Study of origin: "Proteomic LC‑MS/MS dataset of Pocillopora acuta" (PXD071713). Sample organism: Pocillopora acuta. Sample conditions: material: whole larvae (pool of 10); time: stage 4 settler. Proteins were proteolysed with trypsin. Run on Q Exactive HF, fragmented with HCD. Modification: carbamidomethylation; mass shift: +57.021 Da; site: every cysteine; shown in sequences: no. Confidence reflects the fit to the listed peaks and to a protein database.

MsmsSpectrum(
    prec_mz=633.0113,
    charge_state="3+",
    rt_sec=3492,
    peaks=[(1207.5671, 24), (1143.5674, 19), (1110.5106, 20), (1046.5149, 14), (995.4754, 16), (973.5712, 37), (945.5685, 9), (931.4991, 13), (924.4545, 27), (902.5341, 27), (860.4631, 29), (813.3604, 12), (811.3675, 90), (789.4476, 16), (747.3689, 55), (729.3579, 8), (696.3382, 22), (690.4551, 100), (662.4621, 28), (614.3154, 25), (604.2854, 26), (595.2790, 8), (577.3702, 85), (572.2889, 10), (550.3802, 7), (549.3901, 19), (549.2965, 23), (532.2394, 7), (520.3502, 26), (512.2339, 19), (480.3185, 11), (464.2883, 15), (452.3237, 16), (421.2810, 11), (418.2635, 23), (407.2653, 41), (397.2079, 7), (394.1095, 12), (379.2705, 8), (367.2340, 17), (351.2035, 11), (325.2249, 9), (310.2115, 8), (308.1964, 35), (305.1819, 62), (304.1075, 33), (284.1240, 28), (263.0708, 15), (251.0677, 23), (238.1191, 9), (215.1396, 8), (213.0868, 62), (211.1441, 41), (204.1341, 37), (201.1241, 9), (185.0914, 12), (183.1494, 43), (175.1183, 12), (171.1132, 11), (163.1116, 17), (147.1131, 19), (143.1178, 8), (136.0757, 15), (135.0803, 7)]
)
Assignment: LPPLVGLPDALDM[+15.9949]MLTGK - 80%; else LPPLVGLPDALDMM[+15.9949]LTGK - 15%
The peaks do not settle the modification site.
Explained peaks (best match): 143.1178 [int. GL-CO], 147.1131 [y1], 171.1132 [int. GL], 183.1494 [a2], 185.0914 [int. PD-CO], 201.1241 [y4-NH3^2], 204.1341 [y2], 211.1441 [b2], 213.0868 [int. PD], 215.1396 [int. LT], 263.0708 [int. DM[+15.9949]], 284.1240 [int. PDA], 305.1819 [y3], 308.1964 [b3], 310.2115 [int. PLV], 367.2340 [int. PLVG], 394.1095 [int. DM[+15.9949]M], 397.2079 [int. LPDA], 407.2653 [int. PPLV], 418.2635 [y4], 421.2810 [b4], 464.2883 [int. PPLVG], 480.3185 [int. PLVGL], 512.2339 [int. PDALD], 520.3502 [b5], 572.2889 [y11-CH4SO^2], 577.3702 [b6], 595.2790 [y11-H2O^2], 604.2854 [y11^2], 662.4621 [a7], 690.4551 [b7], 696.3382 [y6], 747.3689 [y7-CH4SO], 811.3675 [y7], 902.5341 [b9], 924.4545 [y8], 973.5712 [b10], 1046.5149 [y10-CH4SO], 1110.5106 [y10], 1143.5674 [y11-CH4SO], 1207.5671 [y11]